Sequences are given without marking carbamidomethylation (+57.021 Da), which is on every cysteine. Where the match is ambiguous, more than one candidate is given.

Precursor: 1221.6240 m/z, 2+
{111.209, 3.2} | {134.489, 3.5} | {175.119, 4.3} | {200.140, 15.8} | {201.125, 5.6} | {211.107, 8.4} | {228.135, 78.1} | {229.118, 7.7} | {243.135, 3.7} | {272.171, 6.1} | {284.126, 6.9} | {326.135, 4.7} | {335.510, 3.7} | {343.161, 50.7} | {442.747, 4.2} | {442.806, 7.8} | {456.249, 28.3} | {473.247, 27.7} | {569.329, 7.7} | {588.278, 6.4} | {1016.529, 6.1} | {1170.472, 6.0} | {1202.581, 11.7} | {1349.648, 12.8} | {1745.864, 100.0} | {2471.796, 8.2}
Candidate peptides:
* NLDILQPGEIFGEMAILDNSPR (prob. 99%)
Formula: C107H172N28O35S; Calculated monoisotopic mass: 2441.2261 Da; Matched intensity: 91%; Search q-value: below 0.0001; Residues whose order the peaks leave open: N1-L2, P7-I10, G12-E13, M14-L17, N19-S20
Ions assigned:
ion	m/z
y1+	175.119
y2+	272.171
y4+	473.247
y5+	588.278
y9+	1016.529
y11+	1202.581
y12+	1349.648
y16+	1745.864
b2+	228.135
b3+	343.161
b4+	456.249
b5+	569.329
b2-NH3+	211.107
b3-NH3+	326.135
a2+	200.140
internal-LD-CO	201.125
internal-LD	229.118
internal-EI	243.135
internal-PGE	284.126

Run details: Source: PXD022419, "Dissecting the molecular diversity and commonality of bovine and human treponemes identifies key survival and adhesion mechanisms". The sample: material: cell pellet. For digestion, trypsin was used. Spectra from Q Exactive.